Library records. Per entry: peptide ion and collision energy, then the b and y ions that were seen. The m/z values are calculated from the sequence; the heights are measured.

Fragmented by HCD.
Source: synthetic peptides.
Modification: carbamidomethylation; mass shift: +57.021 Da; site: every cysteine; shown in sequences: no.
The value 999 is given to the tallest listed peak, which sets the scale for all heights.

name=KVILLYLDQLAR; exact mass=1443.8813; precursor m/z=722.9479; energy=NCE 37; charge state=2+
MZ,RelativeIntensity,annotation
175.119,289,y1
228.171,197,b2
246.156,79,y2
341.255,276,b3
359.240,66,y3
454.339,197,b4
487.299,881,y4
567.423,66,b5
602.326,237,y5
715.410,355,y6
730.486,26,b6
878.473,999,y7
991.557,921,y8
1104.641,815,y9
1217.725,776,y10
1316.794,210,y11

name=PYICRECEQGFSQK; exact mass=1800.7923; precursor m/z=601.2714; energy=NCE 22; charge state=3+
MZ,RelativeIntensity,annotation
147.113,40,y1
261.123,200,b2
362.203,10,y3
374.207,20,b3
490.210,20,b7^2
554.731,60,b8^2
566.293,20,y5
618.760,50,b9^2
634.788,40,y10^2
647.271,10,b10^2
694.352,20,y6
714.803,330,y11^2
720.805,20,b11^2
771.345,999,y12^2
823.394,10,y7
852.877,579,y13^2

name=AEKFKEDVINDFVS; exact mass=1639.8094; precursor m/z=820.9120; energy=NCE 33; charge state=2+
MZ,RelativeIntensity,annotation
201.087,180,b2
205.118,140,y2
329.182,90,b3
352.187,30,y3
474.245,60,b8^2
476.250,120,b4
530.787,110,b9^2
587.809,90,b10^2
604.345,80,b5
645.322,999,b11^2
718.856,80,b12^2
733.388,80,b6
848.415,130,b7
947.483,370,b8
1060.567,240,b9
1174.610,50,b10
1289.637,180,b11

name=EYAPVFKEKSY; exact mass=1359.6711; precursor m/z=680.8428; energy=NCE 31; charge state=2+
MZ,RelativeIntensity,annotation
182.081,150,y1
269.113,260,y2
293.113,769,b2
364.150,140,b3
397.208,120,y3
401.211,10,y6^2
450.745,30,y7^2
461.203,20,b4
499.271,999,y8^2
526.251,100,y4
534.790,350,y9^2
560.271,20,b5
590.306,70,b10^2
616.322,20,y10^2
654.346,230,y5
707.340,10,b6
801.414,410,y6
900.483,130,y7
964.477,30,b8
997.535,639,y8
1068.572,140,y9
1092.572,20,b9

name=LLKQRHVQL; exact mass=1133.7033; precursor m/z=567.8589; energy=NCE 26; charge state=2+
MZ,RelativeIntensity,annotation
260.160,333,y2
438.282,250,b7^2
454.775,666,y7^2
496.288,166,y4
502.312,999,b8^2
511.317,916,y8^2
639.430,166,b5
776.489,250,b6
780.448,416,y6
875.557,833,b7
908.542,250,y7

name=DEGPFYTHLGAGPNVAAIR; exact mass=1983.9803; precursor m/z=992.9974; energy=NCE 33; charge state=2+
MZ,RelativeIntensity,annotation
175.119,130,y1
288.203,30,y2
302.098,50,b3
359.240,50,y3
399.151,40,b4
430.277,80,y4
529.346,20,y5
546.219,60,b5
588.336,120,y12^2
638.860,50,y13^2
709.283,40,b6
720.391,70,y14^2
740.441,110,y7
797.463,290,y8
810.330,50,b7
842.452,90,y16^2
868.500,150,y9
870.963,180,y17^2
925.521,999,y10
935.484,100,y18^2
947.389,160,b8
1038.605,519,y11
1060.473,130,b9
1117.495,50,b10
1175.664,420,y12
1188.532,60,b11
1245.553,20,b12
1276.712,350,y13
1439.775,90,y14
1586.844,10,y15